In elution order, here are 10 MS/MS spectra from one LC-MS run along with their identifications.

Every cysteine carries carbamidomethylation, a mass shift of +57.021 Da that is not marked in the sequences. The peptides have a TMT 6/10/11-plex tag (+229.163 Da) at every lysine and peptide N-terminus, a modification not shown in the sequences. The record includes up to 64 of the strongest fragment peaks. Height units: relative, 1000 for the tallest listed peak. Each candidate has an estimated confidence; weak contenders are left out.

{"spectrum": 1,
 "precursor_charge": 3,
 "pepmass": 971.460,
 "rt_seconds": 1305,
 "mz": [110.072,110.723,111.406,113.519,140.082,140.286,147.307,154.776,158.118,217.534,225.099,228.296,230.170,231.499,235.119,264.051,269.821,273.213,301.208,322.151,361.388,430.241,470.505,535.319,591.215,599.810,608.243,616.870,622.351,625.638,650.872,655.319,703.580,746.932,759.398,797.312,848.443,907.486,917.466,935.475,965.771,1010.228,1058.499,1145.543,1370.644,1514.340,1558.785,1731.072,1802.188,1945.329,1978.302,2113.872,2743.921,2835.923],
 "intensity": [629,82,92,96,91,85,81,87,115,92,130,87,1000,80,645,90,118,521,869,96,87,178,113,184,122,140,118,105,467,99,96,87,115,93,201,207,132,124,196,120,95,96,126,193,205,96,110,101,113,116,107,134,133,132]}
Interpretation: APHSPESPGHSDNPQSSPDSLEASPR (prob. 90%)
Peak identities: y4 at 430.241, y7 +SLE at 759.398, y10 +SPD at 1058.499, y11 +S at 1145.543, y13 +PQ at 1370.644, b1 +A at 301.208, b3 +PH at 535.319, b4 +S at 622.351, b6 +PE at 848.443, b7 +S at 935.475, b7-H2O at 917.466, a1 at 273.213, a7 at 907.486, prec-NH3^3 at 965.771, int. HS at 225.099, int. PH at 235.119, int. PHS at 322.151, int. PGHSDN at 608.243, Imm-H at 110.072, cleaved tag at 230.170

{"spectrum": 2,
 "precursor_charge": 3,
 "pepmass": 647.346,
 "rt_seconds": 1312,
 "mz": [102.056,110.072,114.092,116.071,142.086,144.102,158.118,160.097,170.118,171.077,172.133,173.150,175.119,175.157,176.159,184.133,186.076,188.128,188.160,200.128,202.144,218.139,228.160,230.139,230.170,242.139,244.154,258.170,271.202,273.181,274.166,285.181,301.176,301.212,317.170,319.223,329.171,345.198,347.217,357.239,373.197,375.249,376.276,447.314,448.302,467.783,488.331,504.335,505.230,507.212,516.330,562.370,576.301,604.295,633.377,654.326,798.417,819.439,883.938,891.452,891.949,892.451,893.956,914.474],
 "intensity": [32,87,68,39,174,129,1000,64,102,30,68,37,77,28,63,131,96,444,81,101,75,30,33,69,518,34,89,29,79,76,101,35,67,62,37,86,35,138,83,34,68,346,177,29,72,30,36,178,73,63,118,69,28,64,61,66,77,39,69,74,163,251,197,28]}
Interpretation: DCVCKGEEGAK (prob. 99%)
Peak identities: y1 +K at 376.276, y2 +A at 447.314, y3 +G at 504.335, y4 +E at 633.377, y6 +GE at 819.439, y10^2 at 798.417, b1 +D at 345.198, b2 +C at 505.230, b3 +V at 604.295, b7^2 at 654.326, y3-NH3^2 at 244.154, y5-NH3^2 at 373.197, a3 at 576.301, Imm-E at 102.056, cleaved tag at 230.170

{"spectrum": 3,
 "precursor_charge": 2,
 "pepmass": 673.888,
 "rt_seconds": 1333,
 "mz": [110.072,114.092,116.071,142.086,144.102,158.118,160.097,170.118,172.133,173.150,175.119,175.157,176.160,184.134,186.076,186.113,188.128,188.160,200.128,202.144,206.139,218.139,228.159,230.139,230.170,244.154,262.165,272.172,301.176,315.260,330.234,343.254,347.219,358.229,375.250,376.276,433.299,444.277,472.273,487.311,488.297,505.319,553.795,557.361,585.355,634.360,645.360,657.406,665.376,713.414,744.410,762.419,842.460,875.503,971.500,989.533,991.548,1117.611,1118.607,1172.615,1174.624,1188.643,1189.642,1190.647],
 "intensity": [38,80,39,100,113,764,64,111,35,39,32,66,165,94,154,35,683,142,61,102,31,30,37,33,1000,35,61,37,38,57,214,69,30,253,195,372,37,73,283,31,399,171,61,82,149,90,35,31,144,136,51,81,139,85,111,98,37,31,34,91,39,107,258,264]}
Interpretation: QNLQEEK (prob. 99%)
Peak identities: y1 +K at 376.276, y2 +E at 505.319, y3 +E at 634.360, y4 +Q at 762.419, y5 +L at 875.503, b1 +Q at 358.229, b2 +N at 472.273, b3 +L at 585.355, b4 +Q at 713.414, b5 +E at 842.460, b6 +E at 971.500, y2-H2O at 487.311, y4-H2O at 744.410, a1 at 330.234, a2 at 444.277, a3 at 557.361, prec-NH3^2 at 665.376, cleaved tag at 230.170

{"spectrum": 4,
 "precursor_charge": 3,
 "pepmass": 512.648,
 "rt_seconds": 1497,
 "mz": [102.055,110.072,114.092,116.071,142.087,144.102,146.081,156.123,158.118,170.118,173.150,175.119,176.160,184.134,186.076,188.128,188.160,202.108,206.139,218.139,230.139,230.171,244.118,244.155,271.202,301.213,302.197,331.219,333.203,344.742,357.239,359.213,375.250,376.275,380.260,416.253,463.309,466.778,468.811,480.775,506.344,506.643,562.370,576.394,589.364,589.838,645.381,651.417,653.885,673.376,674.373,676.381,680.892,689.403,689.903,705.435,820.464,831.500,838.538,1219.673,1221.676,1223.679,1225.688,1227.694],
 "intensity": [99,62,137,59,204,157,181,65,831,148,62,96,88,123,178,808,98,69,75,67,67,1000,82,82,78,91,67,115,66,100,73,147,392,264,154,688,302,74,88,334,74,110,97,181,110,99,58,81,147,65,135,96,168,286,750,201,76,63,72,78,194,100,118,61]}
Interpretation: EKDELSK (prob. 99%)
Peak identities: y1 +K at 376.275, y2 +S at 463.309, y3 +L at 576.394, y4 +E at 705.435, y5 +D at 820.464, y6^2 +K at 589.364, b1 +E at 359.213, b3 +KD at 831.500, b3^2 at 416.253, b4^2 +E at 480.775, a1 at 331.219, prec-H2O^3 at 506.643, Imm-E at 102.055, cleaved tag at 230.171

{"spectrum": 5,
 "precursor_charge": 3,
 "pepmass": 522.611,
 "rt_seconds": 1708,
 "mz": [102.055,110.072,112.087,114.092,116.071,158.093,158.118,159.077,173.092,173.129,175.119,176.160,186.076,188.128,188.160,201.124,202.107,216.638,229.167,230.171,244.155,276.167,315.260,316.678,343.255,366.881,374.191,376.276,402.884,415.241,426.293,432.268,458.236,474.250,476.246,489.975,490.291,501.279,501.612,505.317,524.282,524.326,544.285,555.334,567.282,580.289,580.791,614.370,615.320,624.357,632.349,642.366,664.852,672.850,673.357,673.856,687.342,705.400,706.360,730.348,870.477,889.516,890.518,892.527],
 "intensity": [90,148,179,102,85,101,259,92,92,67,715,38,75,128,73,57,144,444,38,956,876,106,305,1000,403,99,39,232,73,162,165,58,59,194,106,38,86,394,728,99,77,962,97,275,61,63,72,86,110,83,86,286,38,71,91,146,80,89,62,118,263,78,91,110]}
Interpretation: LM[Oxidation]ESLDAETRR (prob. 99%)
Peak identities: y1 +R at 175.119, y3 +TR at 432.268, y3^2 at 216.638, y5 +AE at 632.349, y5^2 at 316.678, y6^2 +D at 374.191, y8^2 +SL at 474.250, b1 +L at 343.255, b2 +M[Oxidation] at 490.291, b4 +ES at 706.360, y1-NH3 at 158.093, y3-NH3 at 415.241, y4-NH3 at 544.285, y5-NH3 at 615.320, y6-NH3 at 730.348, b2-CH4SO at 426.293, b3-CH4SO at 555.334, b4-CH4SO at 642.366, b6-CH4SO at 870.477, a1 at 315.260, prec-CH4SO^3 at 501.279, int. AETR at 458.236, Imm-E at 102.055, Imm-R-NH3 at 112.087, cleaved tag at 230.171

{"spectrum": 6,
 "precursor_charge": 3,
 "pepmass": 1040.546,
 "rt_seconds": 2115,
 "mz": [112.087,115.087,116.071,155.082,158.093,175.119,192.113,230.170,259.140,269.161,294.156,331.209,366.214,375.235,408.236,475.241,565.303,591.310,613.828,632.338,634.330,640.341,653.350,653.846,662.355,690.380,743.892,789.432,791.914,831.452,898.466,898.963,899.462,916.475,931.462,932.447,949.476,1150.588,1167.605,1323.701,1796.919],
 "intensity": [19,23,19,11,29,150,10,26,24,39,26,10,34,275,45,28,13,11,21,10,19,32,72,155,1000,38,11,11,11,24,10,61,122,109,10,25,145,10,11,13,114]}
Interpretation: ASEASRPIMAQNPVDPPGRPEVTDVTR (prob. 90%)
Peak identities: y1 +R at 175.119, y3 +VT at 375.235, y5 +TD at 591.310, y6 +V at 690.380, y8 +PE at 916.475, y10^2 +GR at 565.303, y11^2 +P at 613.828, y12 +P at 1323.701, y12^2 at 662.355, b6 at 831.452, b13^2 at 791.914, b15 +VD at 1796.919, b15^2 at 898.963, y1-NH3 at 158.093, y2-NH3 at 259.140, y8-H2O at 898.466, y12-H2O^2 at 653.350, y12-NH3^2 at 653.846, int. PG at 155.082, int. PPGR at 408.236, int. PPGRPE at 634.330, Imm-R-NH3 at 112.087, cleaved tag at 230.170, b15^2 13C at 899.462

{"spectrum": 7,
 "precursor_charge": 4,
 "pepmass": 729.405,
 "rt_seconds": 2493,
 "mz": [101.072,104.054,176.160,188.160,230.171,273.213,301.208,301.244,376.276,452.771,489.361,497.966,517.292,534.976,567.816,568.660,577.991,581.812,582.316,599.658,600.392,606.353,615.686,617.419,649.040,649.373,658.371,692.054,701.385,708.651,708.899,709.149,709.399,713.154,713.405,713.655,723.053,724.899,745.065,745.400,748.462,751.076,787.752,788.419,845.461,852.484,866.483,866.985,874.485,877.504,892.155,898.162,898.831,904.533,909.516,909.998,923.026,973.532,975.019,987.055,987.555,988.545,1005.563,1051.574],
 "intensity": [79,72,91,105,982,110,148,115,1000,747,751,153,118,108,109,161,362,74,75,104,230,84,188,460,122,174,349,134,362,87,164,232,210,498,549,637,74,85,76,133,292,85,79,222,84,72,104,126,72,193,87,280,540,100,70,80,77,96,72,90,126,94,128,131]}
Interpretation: AMKDEEKM[Oxidation]ELQEMQLK picked at isotope +1 (prob. 90%)
Peak identities: y1 +K at 376.276, y2 +L at 489.361, y3 +Q at 617.419, y4 +M at 748.462, y5 +E at 877.504, y6 +Q at 1005.563, b1 +A at 301.208, b4 +MKD at 904.533, b4^2 at 452.771, b5^2 +E at 517.292, b6^2 +E at 581.812, y3-NH3 at 600.392, y6-H2O at 987.555, a1 at 273.213, prec-CH4SO^4 at 713.154, prec-NH3^4 at 724.899, Imm-Q at 101.072, Imm-M at 104.054, cleaved tag at 230.171, b6^2 13C at 582.316, prec-CH4SO^4 13C at 713.405, prec-CH4SO^4 13C2 at 713.655

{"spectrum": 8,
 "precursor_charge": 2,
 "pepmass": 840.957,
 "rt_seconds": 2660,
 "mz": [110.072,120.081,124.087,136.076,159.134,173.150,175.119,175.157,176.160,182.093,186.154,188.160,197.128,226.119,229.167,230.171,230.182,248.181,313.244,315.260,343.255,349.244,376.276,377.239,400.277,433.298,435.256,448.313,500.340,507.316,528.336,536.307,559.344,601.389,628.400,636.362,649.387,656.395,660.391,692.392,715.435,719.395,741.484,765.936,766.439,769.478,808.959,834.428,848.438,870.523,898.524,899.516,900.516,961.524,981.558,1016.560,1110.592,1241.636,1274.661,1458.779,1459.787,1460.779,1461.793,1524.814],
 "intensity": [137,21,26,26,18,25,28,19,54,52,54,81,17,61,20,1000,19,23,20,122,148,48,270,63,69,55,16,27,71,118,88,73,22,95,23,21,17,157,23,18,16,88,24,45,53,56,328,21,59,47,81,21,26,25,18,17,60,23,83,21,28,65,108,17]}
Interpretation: IGQQIEM[Oxidation]EMK (prob. 99%)
Peak identities: y1 +K at 376.276, y2 +M at 507.316, y3 +E at 636.362, b1 +I at 343.255, b2 +G at 400.277, b3 +Q at 528.336, b4 +Q at 656.395, b5 +I at 769.478, b6 +E at 898.524, y4-CH4SO at 719.395, y5-CH4SO at 848.438, y6-CH4SO at 961.524, y9-CH4SO at 1274.661, b7-CH4SO at 981.558, b9-CH4SO at 1241.636, a1 at 315.260, a3 at 500.340, a4 at 628.400, a5 at 741.484, a6 at 870.523, prec-CH4SO^2 at 808.959, cleaved tag at 230.171

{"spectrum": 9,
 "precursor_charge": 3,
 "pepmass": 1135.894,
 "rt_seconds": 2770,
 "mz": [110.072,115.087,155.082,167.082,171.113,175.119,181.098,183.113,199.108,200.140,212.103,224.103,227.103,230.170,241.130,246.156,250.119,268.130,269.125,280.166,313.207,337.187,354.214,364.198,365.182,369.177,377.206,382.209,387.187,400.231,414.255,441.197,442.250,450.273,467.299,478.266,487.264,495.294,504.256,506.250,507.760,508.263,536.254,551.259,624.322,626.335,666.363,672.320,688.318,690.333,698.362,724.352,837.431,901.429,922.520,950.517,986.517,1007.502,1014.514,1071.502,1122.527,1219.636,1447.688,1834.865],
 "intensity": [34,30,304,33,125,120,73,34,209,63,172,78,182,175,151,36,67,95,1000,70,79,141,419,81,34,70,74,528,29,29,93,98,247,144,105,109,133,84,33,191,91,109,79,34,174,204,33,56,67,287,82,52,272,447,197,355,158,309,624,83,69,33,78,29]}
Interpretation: M[Oxidation]EPSPNIPGNILPTSTPEVDGPTQHSM[Oxidation]AAR (prob. 90%)
Peak identities: y1 +R at 175.119, y2 +A at 246.156, y5 +SM[Oxidation]A at 551.259, y6 +H at 688.318, y10 at 1071.502, y10^2 at 536.254, b1 +M[Oxidation] at 377.206, b2 +E at 506.250, b4 +PS at 690.333, b6 +PN at 901.429, b7 +I at 1014.514, y4-CH4SO at 400.231, y4-NH3^2 at 224.103, y5-CH4SO at 487.264, y6-CH4SO at 624.322, y10-CH4SO at 1007.502, y10-CH4SO^2 at 504.256, y11-CH4SO at 1122.527, y14-CH4SO at 1447.688, b2-CH4SO at 442.250, b4-CH4SO at 626.335, b4-H2O at 672.320, b6-CH4SO at 837.431, b7-CH4SO at 950.517, a7 at 986.517, int. PGN at 269.125, int. VDGP at 369.177, int. NIPG at 382.209, int. PTST at 387.187, int. PEVD at 441.197, int. PGNIL at 495.294, Imm-H at 110.072, cleaved tag at 230.170

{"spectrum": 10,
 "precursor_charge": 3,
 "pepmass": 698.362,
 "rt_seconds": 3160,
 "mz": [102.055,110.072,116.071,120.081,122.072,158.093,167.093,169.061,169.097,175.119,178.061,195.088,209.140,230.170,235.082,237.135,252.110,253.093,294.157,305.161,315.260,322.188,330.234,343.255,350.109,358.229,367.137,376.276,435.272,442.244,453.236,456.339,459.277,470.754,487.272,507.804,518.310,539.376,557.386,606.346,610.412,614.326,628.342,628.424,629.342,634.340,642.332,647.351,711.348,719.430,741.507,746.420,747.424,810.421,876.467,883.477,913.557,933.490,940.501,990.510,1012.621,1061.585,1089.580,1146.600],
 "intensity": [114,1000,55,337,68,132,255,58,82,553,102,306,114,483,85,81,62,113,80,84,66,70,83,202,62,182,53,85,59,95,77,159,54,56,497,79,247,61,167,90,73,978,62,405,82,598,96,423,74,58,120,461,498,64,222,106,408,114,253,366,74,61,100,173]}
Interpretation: QEFLEGGVGHVEM[Oxidation]LFR (prob. 99%)
Peak identities: y1 +R at 175.119, y2 +F at 322.188, y3 +L at 435.272, y5 +EM[Oxidation] at 711.348, y6 +V at 810.421, b1 +Q at 358.229, b2 +E at 487.272, b3 +F at 634.340, b4 +L at 747.424, b5 +E at 876.467, b6 +G at 933.490, b7 +G at 990.510, b8 +V at 1089.580, b9 +G at 1146.600, b10^2 +H at 642.332, y1-NH3 at 158.093, y2-NH3 at 305.161, y4-CH4SO at 518.310, y5-CH4SO at 647.351, y6-CH4SO at 746.420, y7-CH4SO at 883.477, y8-CH4SO at 940.501, a1 at 330.234, a2 at 459.277, a3 at 606.346, a4 at 719.430, a8 at 1061.585, int. GH-CO at 167.093, int. GH at 195.088, int. HV-CO at 209.140, int. HV at 237.135, int. VGH at 294.157, Imm-E at 102.055, Imm-H at 110.072, Imm-F at 120.081, cleaved tag at 230.170

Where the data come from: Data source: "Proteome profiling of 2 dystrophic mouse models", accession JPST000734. Species: Mus musculus. Cleaved with trypsin. The measurements used Q Exactive as the mass spectrometer and HCD for fragmentation.